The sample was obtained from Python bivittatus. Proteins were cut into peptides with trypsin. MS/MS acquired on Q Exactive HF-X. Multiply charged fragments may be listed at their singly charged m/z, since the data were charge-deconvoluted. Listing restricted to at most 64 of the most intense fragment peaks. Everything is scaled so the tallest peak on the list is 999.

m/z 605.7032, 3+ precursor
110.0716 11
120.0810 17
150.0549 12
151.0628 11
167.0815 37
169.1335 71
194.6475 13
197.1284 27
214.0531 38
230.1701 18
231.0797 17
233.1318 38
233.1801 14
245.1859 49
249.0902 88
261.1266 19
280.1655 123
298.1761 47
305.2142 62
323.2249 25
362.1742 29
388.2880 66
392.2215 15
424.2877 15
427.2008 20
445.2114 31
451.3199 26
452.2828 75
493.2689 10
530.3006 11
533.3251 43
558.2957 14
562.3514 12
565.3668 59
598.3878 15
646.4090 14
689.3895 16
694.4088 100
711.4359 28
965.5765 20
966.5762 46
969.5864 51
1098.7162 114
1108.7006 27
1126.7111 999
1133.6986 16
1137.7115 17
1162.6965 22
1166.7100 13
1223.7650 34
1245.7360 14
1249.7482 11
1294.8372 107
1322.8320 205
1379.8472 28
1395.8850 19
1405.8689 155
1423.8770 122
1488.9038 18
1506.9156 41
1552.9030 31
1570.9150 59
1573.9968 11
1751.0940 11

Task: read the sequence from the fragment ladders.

With m/z 605.7032 and charge 3+, the precursor has a neutral mass of 1814.088 Da.

The y ions, taken from the C-terminus, build up from water plus a proton (19.018):
y2 245.1859: +226.1681 = a gap consistent with L/I + L/I
y3 392.2215: +147.0356 = M(+15.99)
y4 493.2689: +101.0474 = T
y6 689.3895: +196.1206 = perhaps P + V (order unknown)
Gap from the last y ion to MH+: 1125.71 = a gap of unknown composition

b series, N-terminal end first, starting from the mass of a proton (1.007):
b1 452.2828: +451.2755 = F with the terminal +304.21
b2 565.3668: +113.0840 = L/I
b3 694.4088: +129.0420 = E
b4 1126.7111: +432.3023 = K(+304.21)
b5 1223.7650: +97.0539 = P
b6 1322.8320: +99.0670 = V
b7 1423.8770: +101.0450 = T
b8 1570.9150: +147.0380 = M(+15.99)
MH+ - H2O - last b ion: 226.17 = a gap consistent with L/I + L/I

Putting the steps together: (tmtpro)-FLEK(tmtpro)PVTM(ox)[226.1681 Da]. This is not a full sequence. Any L could be I.

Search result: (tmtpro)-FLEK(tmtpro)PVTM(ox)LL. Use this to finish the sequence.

LL weighs 226.168, for the gap of 226.1681.
Calculated mass 1814.087 Da; observed 1814.088 Da.

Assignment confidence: 99%
Fragment matches:
ion	m/z
y2 +LL	245.1859
y3 +M(ox)	392.2215
y4 +T	493.2689
y6 +PV	689.3895
b1 +(tmtpro)-F	452.2828
b2 +L	565.3668
b3 +E	694.4088
b4 +K(tmtpro)	1126.7111
b5 +P	1223.7650
b6 +V	1322.8320
b7 +T	1423.8770
b8 +M(ox)	1570.9150
b4-18	1108.7006
b7-18	1405.8689
b8-64	1506.9156
b8-18	1552.9030
a1	424.2877
a4	1098.7162
a6	1294.8372
a7	1395.8850
int PV-28	169.1335
int PV	197.1284
int TM(ox)-18	231.0797
int M(ox)L-28	233.1318
int TM(ox)	249.0902
int M(ox)L	261.1266
int PVT-18	280.1655
int PVT	298.1761
int TM(ox)L	362.1742
int PVTM(ox)	445.2114
int PVTM(ox)L	558.2957
int EK(tmtpro)	562.3514
immonium F	120.0810
cleaved tag	305.2142